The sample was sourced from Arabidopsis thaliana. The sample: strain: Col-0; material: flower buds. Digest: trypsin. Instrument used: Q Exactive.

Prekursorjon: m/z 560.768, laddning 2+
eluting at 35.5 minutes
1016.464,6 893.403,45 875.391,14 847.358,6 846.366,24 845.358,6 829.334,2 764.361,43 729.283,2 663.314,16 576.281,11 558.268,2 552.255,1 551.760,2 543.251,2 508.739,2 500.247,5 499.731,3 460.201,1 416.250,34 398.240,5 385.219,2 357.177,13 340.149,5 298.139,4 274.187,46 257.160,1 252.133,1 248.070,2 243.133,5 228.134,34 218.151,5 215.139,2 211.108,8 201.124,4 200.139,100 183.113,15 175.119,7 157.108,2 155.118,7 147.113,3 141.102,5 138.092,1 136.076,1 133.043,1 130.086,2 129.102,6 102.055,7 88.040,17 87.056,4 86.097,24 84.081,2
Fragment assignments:
m/z 84.081: imm. K-17
m/z 86.097: imm. L/I
m/z 87.056: a1
m/z 102.055: imm. E
m/z 129.102: y1-18
m/z 130.086: y1-17
m/z 133.043: imm. C(cam)
m/z 147.113: y1
m/z 200.139: a2
m/z 201.124: y2-17
m/z 211.108: b2-17
m/z 215.139: internal LE-28
m/z 218.151: y2
m/z 228.134: b2
m/z 243.133: internal LE
m/z 248.070: internal SC[+57.0215]
m/z 340.149: b3-17
m/z 357.177: b3
m/z 398.240: y4-18
m/z 416.250: y4
m/z 551.760: parent-18^2+
m/z 552.255: parent-17^2+
m/z 558.268: y5-18
m/z 576.281: y5
m/z 663.314: y6
m/z 764.361: y7
m/z 875.391: y8-18
m/z 893.403: y8
Top hit: NLETSC[+57.0215]PTAK, 0.99
Modifications: carbamidomethylation on C6 | Molecular formula: C45H77N13O18S | Calculated mass: 1119.5230 Da | Explained intensity: 71% | Bond coverage: 7 of 9 | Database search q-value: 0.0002 | Source protein: At4g31130 (At4g31130, Q9M089) | Species: Arabidopsis thaliana | Neutral mass: 1119.521 Da | Order not fixed by the main ion series: N1-L2, P7-T8